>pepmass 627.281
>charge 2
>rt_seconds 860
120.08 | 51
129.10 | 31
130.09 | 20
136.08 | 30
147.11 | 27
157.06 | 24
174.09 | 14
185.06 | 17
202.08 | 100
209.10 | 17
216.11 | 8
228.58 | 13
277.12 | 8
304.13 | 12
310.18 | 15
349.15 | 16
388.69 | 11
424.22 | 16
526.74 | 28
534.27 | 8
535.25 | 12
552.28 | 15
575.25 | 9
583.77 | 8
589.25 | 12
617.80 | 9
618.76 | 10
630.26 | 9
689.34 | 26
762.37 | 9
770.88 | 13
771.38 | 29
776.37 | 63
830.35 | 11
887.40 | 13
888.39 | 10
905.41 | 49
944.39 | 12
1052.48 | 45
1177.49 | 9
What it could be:
- SNFESHQNYK - 0.99
Elemental formula: C54H76N16O19
Calculated mass: 1252.5473 Da
Share of listed intensity explained: 81%
Taxon: Homo sapiens
Measured neutral mass: 1252.547 Da
Cleavage: one end was not made by the enzyme
Peak annotations:
147.11: y1
310.18: y2
424.22: y3
552.28: y4
689.34: y5
776.37: y6
388.69: y6²⁺
905.41: y7
1052.48: y8
526.74: y8²⁺
583.77: y9²⁺
202.08: b2
349.15: b3
830.35: b7
944.39: b8
129.10: y1-H2O
130.09: y1-NH3
534.27: y4-H2O
535.25: y4-NH3
887.40: y7-H2O
888.39: y7-NH3
575.25: y9-NH3²⁺
185.06: b2-NH3
174.09: a2
618.76: precursor-NH3²⁺
277.12: int(FE)
120.08: immonium F
136.08: immonium Y

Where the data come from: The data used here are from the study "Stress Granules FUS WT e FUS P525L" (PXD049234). Sample species: Homo sapiens. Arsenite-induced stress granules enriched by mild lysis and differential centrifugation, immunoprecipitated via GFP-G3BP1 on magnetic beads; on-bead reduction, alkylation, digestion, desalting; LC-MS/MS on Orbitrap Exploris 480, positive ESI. Experimental condition: material: stress granule immunoprecipitate; genotype: FUS wild type; treatment: anti-GFP pull-down (GFP-G3BP1); stress: sodium arsenite 0.5 mM. The peptides come from proteins digested with trypsin. Peptides were fragmented with HCD and the spectra were recorded on Orbitrap Exploris 480.